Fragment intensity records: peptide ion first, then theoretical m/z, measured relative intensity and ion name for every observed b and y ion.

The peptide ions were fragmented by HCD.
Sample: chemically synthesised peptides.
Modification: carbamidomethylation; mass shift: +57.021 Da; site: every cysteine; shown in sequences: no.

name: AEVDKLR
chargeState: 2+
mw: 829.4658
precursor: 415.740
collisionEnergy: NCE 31
m_z: [175.119, 201.087, 266.166, 288.203, 315.700, 380.222, 416.298, 531.325, 630.393, 759.436]
RelativeIntensity: [0.220, 0.590, 0.060, 0.140, 0.200, 0.080, 0.470, 0.760, 1.000, 0.140]
ion: ["y(1)", "b(2)", "y(4)^2", "y(2)", "y(5)^2", "y(6)^2", "y(3)", "y(4)", "y(5)", "y(6)"]

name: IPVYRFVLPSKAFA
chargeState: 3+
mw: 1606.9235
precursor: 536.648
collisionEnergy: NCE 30
m_z: [211.144, 237.123, 308.160, 310.674, 367.216, 388.726, 436.255, 438.261, 494.803, 523.287, 568.335, 620.340, 649.866, 699.401, 733.424, 747.927, 875.514, 979.561, 988.598]
RelativeIntensity: [0.213, 0.163, 0.025, 0.363, 0.062, 0.062, 0.075, 0.513, 0.025, 0.075, 0.025, 0.875, 0.438, 0.538, 0.125, 1.000, 0.613, 0.025, 0.050]
ion: ["b(2)", "y(2)", "y(3)", "y(6)^2", "y(7)^2", "b(6)^2", "y(4)", "b(7)^2", "b(8)^2", "y(5)", "y(10)^2", "y(6)", "y(11)^2", "y(12)^2", "y(7)", "y(13)^2", "b(7)", "y(9)", "b(8)"]

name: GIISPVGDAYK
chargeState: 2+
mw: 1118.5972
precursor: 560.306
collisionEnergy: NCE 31
m_z: [147.113, 171.113, 284.197, 310.176, 371.229, 375.195, 381.213, 418.711, 496.240, 553.262, 652.330, 749.383, 836.415, 949.499]
RelativeIntensity: [0.040, 0.300, 0.230, 0.040, 0.140, 0.790, 0.110, 0.120, 0.040, 0.240, 0.120, 1.000, 0.910, 0.310]
ion: ["y(1)", "b(2)", "b(3)", "y(2)", "b(4)", "y(7)^2", "y(3)", "y(8)^2", "y(4)", "y(5)", "y(6)", "y(7)", "y(8)", "y(9)"]

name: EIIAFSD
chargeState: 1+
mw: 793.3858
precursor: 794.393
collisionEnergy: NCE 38
m_z: [134.045, 221.077, 243.134, 356.218, 368.145, 427.255, 439.182]
RelativeIntensity: [0.020, 0.350, 1.000, 0.520, 0.100, 0.260, 0.030]
ion: ["y(1)", "y(2)", "b(2)", "b(3)", "y(3)", "b(4)", "y(4)"]

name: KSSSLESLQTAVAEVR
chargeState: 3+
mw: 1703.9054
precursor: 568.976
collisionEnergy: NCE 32
m_z: [175.119, 216.134, 274.187, 287.171, 303.166, 316.666, 360.182, 390.198, 403.230, 416.724, 474.267, 480.753, 503.282, 531.277, 566.796, 573.336, 632.325, 644.373, 719.357, 745.420, 832.441, 873.479, 960.500, 1061.547, 1132.584]
RelativeIntensity: [0.140, 0.030, 0.360, 0.040, 0.030, 0.020, 0.040, 0.020, 0.210, 0.030, 0.860, 0.020, 0.150, 0.100, 0.020, 1.000, 0.220, 0.550, 0.400, 0.850, 0.310, 0.190, 0.150, 0.040, 0.040]
ion: ["y(1)", "b(2)", "y(2)", "y(5)^2", "b(3)", "b(6)^2", "b(7)^2", "b(4)", "y(3)", "b(8)^2", "y(4)", "b(9)^2", "b(5)", "b(10)^2", "b(11)^2", "y(5)", "b(6)", "y(6)", "b(7)", "y(7)", "b(8)", "y(8)", "b(9)", "b(10)", "b(11)"]

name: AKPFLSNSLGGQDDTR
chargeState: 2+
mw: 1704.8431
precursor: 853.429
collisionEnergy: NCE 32
m_z: [175.119, 200.139, 276.167, 297.192, 391.194, 506.221, 557.345, 631.802, 634.279, 644.377, 691.301, 705.336, 748.322, 753.863, 817.910, 861.406, 948.438, 958.536, 1015.557, 1062.481, 1149.513, 1262.597, 1315.664, 1409.666, 1430.691, 1506.718]
RelativeIntensity: [0.080, 0.120, 0.800, 0.020, 0.150, 0.050, 0.030, 0.030, 0.030, 0.020, 0.140, 0.020, 0.580, 1.000, 0.130, 0.270, 0.320, 0.020, 0.010, 0.320, 0.850, 0.470, 0.010, 0.200, 0.070, 0.480]
ion: ["y(1)", "b(2)", "y(2)", "b(3)", "y(3)", "y(4)", "b(5)", "y(12)^2", "y(5)", "b(6)", "y(6)", "y(13)^2", "y(7)", "y(14)^2", "y(15)^2", "y(8)", "y(9)", "b(9)", "b(10)", "y(10)", "y(11)", "y(12)", "b(13)", "y(13)", "b(14)", "y(14)"]

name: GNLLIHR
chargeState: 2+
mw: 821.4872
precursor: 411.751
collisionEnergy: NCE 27
m_z: [172.072, 175.119, 269.677, 285.156, 312.178, 326.219, 383.240, 398.240, 425.262, 538.346, 648.383, 651.430]
RelativeIntensity: [0.580, 0.240, 0.060, 0.390, 0.350, 0.180, 0.040, 0.070, 1.000, 0.860, 0.020, 0.290]
ion: ["b(2)", "y(1)", "y(4)^2", "b(3)", "y(2)", "y(5)^2", "y(6)^2", "b(4)", "y(3)", "y(4)", "b(6)", "y(5)"]

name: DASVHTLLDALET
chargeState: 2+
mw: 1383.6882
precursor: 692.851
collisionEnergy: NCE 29
m_z: [120.066, 187.071, 249.108, 274.103, 362.192, 419.227, 476.740, 510.231, 512.259, 568.801, 611.278, 633.322, 724.362, 837.446, 952.473, 1023.511, 1136.595, 1265.637]
RelativeIntensity: [0.150, 0.070, 0.140, 0.020, 0.020, 0.010, 0.280, 0.070, 0.310, 0.020, 0.120, 0.050, 0.150, 0.200, 0.300, 1.000, 0.360, 0.040]
ion: ["y(1)", "b(2)", "y(2)", "b(3)", "y(3)", "b(8)^2", "b(9)^2", "b(5)", "b(10)^2", "b(11)^2", "b(6)", "b(12)^2", "b(7)", "b(8)", "b(9)", "b(10)", "b(11)", "b(12)"]

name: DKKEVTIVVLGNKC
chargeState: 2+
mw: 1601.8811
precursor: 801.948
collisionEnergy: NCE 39
m_z: [179.048, 244.129, 307.143, 372.224, 407.737, 421.186, 478.208, 501.267, 591.292, 600.335, 680.387, 690.360, 701.383, 789.429, 814.467, 902.513, 913.535, 1003.560, 1012.604, 1102.629, 1231.672]
RelativeIntensity: [0.580, 0.440, 1.000, 0.220, 0.020, 0.260, 0.600, 0.440, 0.460, 0.280, 0.020, 0.220, 0.120, 0.120, 0.160, 0.040, 0.120, 0.080, 0.060, 0.040, 0.040]
ion: ["y(1)", "b(2)", "y(2)", "b(3)", "b(7)^2", "y(3)", "y(4)", "b(4)", "y(5)", "b(5)", "y(12)^2", "y(6)", "b(6)", "y(7)", "b(7)", "y(8)", "b(8)", "y(9)", "b(9)", "y(10)", "y(11)"]

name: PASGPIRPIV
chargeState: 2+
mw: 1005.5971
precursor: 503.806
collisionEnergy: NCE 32
m_z: [118.086, 169.097, 256.129, 313.151, 328.223, 340.198, 347.734, 388.724, 445.266, 484.324, 597.408, 679.389, 694.461, 751.482, 838.515, 909.552]
RelativeIntensity: [0.020, 0.320, 0.090, 0.040, 0.030, 0.010, 0.040, 0.020, 0.030, 0.050, 0.030, 0.020, 0.220, 0.260, 1.000, 0.580]
ion: ["y(1)", "b(2)", "b(3)", "b(4)", "y(3)", "b(7)^2", "y(6)^2", "b(8)^2", "b(9)^2", "y(4)", "y(5)", "b(7)", "y(6)", "y(7)", "y(8)", "y(9)"]